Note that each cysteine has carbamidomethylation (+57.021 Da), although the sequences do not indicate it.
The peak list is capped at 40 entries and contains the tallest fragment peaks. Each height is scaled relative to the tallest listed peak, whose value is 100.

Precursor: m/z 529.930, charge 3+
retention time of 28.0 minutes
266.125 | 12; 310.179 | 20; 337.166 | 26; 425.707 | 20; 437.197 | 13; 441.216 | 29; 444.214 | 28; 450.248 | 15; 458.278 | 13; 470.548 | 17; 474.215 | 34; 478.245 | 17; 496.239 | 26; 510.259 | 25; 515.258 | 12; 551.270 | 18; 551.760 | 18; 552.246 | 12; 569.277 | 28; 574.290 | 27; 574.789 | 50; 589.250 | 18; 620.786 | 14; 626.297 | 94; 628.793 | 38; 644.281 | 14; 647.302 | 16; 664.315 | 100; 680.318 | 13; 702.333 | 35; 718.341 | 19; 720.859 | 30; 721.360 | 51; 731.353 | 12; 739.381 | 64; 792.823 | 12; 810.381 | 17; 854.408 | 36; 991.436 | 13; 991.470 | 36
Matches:
  FLAHQHDLGQMYK - firm
Elemental formula: C72H106N20O19S
Explained intensity: 64%
Observed mass: 1586.768 Da
Peptide ends: one end was not made by the enzyme
Order not shown by the fragments: H4-Q5, Y12-K13
Fragment assignments: 266.125 int(HQ), 310.179 y2, 337.166 int(AHQ), 441.216 y3, 450.248 int(LAHQ), 496.239 y8²⁺, 510.259 b9²⁺, 551.270 y9-H2O²⁺, 551.760 y9-NH3²⁺, 552.246 y4-NH3, 569.277 y4, 574.290 b10²⁺, 626.297 y5, 628.793 y10²⁺, 664.315 y11²⁺, 720.859 y12²⁺, 721.360 y12²⁺ M+1, 739.381 y6, 854.408 y7, 991.470 y8

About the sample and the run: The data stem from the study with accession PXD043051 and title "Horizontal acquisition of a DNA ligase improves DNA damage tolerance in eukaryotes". Sample origin: Adineta vaga. Sample details: material: whole animal soluble protein extract. Digestion enzyme: trypsin. The mass spectrometer used for acquisition was timsTOF Pro.